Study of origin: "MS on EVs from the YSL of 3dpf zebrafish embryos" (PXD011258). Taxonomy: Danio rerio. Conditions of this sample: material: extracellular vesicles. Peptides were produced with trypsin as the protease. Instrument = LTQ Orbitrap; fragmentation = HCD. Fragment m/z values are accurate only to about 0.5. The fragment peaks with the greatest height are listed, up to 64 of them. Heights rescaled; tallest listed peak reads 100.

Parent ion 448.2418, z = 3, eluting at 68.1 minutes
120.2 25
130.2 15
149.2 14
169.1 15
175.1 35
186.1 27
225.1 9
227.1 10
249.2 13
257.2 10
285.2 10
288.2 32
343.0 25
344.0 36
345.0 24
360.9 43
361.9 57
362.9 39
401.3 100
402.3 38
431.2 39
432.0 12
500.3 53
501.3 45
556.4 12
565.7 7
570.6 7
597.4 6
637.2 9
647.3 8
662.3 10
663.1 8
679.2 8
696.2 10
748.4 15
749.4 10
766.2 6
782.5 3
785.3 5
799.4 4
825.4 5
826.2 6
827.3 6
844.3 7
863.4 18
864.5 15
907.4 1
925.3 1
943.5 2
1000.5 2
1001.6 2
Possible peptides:
  NVEHDTFVLIR - firm
PTMs: none | Molecular formula: C60H95N17O18 | Precursor mass error: -0.4 ppm | Bond coverage: 8 of 10 | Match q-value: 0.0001 | Protein: Lectin, mannose-binding 2-like b (lman2lb, Q08C89) | Location: 212-222 | Taxon: Danio rerio | Order not fixed by the main ion series: N1-E3
Ions assigned: imm F at 120.2, y1 at 175.1, a2 at 186.1, y2 at 288.2, b3 at 343.0, y3 at 401.3, y3 iso1 at 402.3, y4 at 500.3, y9-H2O++ at 556.4, y5 at 647.3, b6 at 696.2, y6 at 748.4, b7-H2O at 825.4, b7-NH3 at 826.2, y7 at 863.4, y8 at 1000.5